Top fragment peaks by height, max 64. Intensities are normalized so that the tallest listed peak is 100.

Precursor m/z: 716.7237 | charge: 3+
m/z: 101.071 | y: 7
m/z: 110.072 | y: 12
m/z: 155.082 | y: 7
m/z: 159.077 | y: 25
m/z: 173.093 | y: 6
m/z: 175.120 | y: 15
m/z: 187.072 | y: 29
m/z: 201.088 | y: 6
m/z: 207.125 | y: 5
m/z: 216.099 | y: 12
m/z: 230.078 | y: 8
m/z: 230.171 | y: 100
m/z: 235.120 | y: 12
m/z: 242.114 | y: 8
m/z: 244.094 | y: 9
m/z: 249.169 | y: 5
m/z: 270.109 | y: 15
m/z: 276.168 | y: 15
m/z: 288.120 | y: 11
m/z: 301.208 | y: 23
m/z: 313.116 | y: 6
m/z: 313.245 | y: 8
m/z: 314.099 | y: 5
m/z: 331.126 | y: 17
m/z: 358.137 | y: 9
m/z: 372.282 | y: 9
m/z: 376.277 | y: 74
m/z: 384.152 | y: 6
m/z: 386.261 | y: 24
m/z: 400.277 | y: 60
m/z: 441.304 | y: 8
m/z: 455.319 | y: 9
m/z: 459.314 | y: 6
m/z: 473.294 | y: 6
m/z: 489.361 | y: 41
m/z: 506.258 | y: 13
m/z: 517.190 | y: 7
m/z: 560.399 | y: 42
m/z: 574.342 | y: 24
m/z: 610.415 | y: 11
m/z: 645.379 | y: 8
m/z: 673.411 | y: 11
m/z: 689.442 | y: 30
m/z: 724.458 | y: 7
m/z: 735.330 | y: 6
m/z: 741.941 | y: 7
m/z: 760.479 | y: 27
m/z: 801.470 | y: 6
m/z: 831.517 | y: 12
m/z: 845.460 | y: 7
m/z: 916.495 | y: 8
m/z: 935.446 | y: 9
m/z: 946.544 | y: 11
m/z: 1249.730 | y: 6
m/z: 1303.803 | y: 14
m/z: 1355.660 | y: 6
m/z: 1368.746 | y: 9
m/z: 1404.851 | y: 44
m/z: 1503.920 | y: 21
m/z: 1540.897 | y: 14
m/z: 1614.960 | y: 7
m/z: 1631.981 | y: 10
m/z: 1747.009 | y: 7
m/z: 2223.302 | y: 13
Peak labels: y1 = 376.277, y2 = 489.361, y3 = 560.399, y4 = 689.442, y5 = 760.479, y6 = 831.517, y7 = 946.544, y8 = 1303.803, y9 = 1404.851, y10 = 1503.920, y11 = 1631.981, y12 = 1747.009, b2 = 187.072, b3 = 288.120, b5 = 517.190, y11-NH3 = 1614.960, b3-H2O = 270.109, b4-H2O = 384.152, a2 = 159.077, AT-H2O internal = 155.082, AT internal = 173.093, AE internal = 201.088, TN internal = 216.099, ND internal = 230.078, DQ internal = 244.094, TND-H2O internal = 313.116, TND internal = 331.126, NDQ internal = 358.137, TK(tmt)-H2O internal = 441.304, TK(tmt) internal = 459.314, K(tmt)D internal = 473.294, TK(tmt)D internal = 574.342, TK(tmt)DA internal = 645.379, VTK(tmt)D internal = 673.411, Imm-Q = 101.071, whole tag = 230.171
Candidate: DATNDQVTK(tmt)DAAEAIK(tmt) (confident, 99%)
Calculated monoisotopic mass: 2147.1476 Da
Precursor mass error: +0.8 ppm
Matched intensity: 67%
Organism: Homo sapiens
Stretches of unproven order: D1-A2

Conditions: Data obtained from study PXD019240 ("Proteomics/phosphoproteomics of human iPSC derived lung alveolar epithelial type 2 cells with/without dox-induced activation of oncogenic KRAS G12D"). Sample origin: Homo sapiens. Recorded for this sample: strain: iPSC line with NKX2-1 GFP and SFTPC tdTomato reporters; material: iPSC-derived alveolar epithelial type 2 cells; genotype: doxycycline-inducible KRAS G12D in AAVS1; extract: whole proteome; tmt mix: doxycycline vs vehicle. The peptides come from proteins digested with trypsin. The data come from Q Exactive HF-X. Processing: isotope clusters collapsed and converted to charge 1; other peaks left as measured.